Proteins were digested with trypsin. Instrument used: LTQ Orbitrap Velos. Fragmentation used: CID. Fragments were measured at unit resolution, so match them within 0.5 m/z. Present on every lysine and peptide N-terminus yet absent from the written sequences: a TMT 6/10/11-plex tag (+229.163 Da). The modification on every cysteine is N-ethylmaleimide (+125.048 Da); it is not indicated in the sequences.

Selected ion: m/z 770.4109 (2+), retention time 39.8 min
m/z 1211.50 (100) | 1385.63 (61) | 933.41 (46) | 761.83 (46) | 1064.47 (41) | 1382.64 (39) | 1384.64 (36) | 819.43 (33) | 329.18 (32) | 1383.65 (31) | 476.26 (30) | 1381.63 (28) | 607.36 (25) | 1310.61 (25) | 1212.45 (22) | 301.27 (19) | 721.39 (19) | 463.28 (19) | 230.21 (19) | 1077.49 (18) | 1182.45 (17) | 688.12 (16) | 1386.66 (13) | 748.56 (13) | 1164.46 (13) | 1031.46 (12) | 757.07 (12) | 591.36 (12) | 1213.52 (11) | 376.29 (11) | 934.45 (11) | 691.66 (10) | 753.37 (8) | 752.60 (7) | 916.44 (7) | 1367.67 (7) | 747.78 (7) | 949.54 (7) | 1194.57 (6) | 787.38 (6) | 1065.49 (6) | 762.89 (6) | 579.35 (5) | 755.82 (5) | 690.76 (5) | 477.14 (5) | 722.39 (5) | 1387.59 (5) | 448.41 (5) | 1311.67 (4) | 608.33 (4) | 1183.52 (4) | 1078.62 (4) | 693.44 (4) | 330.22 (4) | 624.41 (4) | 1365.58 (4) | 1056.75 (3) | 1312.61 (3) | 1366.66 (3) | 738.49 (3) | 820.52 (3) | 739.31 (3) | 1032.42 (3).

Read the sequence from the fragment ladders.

With m/z 770.4109 and charge 2+, the precursor has a neutral mass of 1538.807 Da.

y ions, from the C-terminus, starting at water plus a proton (19.018):
y1 376.29: +357.27 = K(+229.16)
y2 463.28: +86.99 = S
y3 591.36: +128.08 = Q
y4 819.43: +228.07 = C(+125.05)
y5 933.41: +113.98 = N
y6 1064.47: +131.06 = M
y7 1211.50: +147.03 = F
Delta mass, final y ion to intact peptide (MH+): 328.31 = V with the terminal +229.16

b ladder from the N-terminus, baseline proton = 1.007:
b1 329.18: +328.17 = V with the terminal +229.16
b2 476.26: +147.08 = F
b3 607.36: +131.10 = M
b4 721.39: +114.03 = N
b5 949.54: +228.15 = C(+125.05)
b6 1077.49: +127.95 = Q
b7 1164.46: +86.97 = S
From the final b ion to the full peptide (MH+, water subtracted): 357.34 = K(+229.16)

The peptide comes out as VFMNCQSK, calculated mass 1538.799 Da.

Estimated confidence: very high, 99%
Peak labels: 301.27 a(1)+, 329.18 b(1)+, 376.29 y(1)+, 448.41 a(2)+, 463.28 y(2)+, 476.26 b(2)+, 477.14 b(2)+ M+1, 579.35 a(3)+, 591.36 y(3)+, 607.36 b(3)+, 608.33 b(3)+ M+1, 693.44 a(4)+, 721.39 b(4)+, 722.39 b(4)+ M+1, 761.83 p-H2O++, 819.43 y(4)+, 820.52 y(4)+ M+1, 916.44 y(5)-NH3+, 933.41 y(5)+, 934.45 y(5)+ M+1, 949.54 b(5)+, 1064.47 y(6)+, 1065.49 y(6)+ M+1, 1077.49 b(6)+, 1078.62 b(6)+ M+1, 1164.46 b(7)+, 1194.57 y(7)-NH3+, 1211.50 y(7)+, 1212.45 y(7)+ M+1